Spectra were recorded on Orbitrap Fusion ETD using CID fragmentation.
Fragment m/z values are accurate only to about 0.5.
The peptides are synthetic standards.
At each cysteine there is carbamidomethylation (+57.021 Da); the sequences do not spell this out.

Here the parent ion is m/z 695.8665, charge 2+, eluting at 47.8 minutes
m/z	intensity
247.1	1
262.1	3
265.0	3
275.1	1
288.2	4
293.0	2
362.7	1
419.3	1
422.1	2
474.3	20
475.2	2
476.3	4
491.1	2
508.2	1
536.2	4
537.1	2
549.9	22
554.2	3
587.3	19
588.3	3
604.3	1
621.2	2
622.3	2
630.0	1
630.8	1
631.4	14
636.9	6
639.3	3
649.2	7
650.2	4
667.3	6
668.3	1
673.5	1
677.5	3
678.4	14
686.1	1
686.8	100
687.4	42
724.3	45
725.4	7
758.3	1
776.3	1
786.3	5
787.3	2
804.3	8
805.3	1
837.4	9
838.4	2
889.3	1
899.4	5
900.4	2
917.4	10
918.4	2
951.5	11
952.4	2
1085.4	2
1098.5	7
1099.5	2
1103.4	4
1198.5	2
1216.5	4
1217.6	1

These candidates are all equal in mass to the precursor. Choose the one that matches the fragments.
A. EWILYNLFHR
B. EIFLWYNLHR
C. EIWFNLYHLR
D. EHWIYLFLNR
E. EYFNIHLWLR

The answer is EYFNIHLWLR, option E. Matched b and y fragment ions: 3 for A, 2 for B, 5 for C, 3 for D and 19 for E.

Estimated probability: 99%
Marked peaks:
265.0,a2
288.2,y2
474.3,y3
475.2,y3 isotope
476.3,y7 2+
536.2,b4-H2O
549.9,y8 2+
554.2,b4
587.3,y4
588.3,y4 isotope
631.4,y9 2+
639.3,a5
649.2,b5-H2O
667.3,b5
668.3,b5 isotope
686.8,prec-H2O 2+
724.3,y5
725.4,y5 isotope
786.3,b6-H2O
804.3,b6
805.3,b6 isotope
837.4,y6
838.4,y6 isotope
899.4,b7-H2O
917.4,b7
918.4,b7 isotope
951.5,y7
952.4,y7 isotope
1085.4,b8-H2O
1098.5,y8
1099.5,y8 isotope
1103.4,b8
1198.5,b9-H2O
1216.5,b9
1217.6,b9 isotope